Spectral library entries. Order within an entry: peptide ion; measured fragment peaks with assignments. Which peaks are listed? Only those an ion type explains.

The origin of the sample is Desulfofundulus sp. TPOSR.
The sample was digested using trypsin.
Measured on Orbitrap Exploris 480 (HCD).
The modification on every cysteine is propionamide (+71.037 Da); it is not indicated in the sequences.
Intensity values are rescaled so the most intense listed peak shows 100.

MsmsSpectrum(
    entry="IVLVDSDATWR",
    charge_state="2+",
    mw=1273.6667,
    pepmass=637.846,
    peak_list=[(185.166, 100.0, "a2"), (1062.525, 97.6, "y9"), (213.161, 97.3, "b2"), (850.372, 95.6, "y7"), (949.438, 64.5, "y8"), (326.248, 27.7, "b3"), (735.345, 26.3, "y6"), (175.120, 21.9, "y1"), (533.286, 18.5, "y4")]
)
How sure: 99%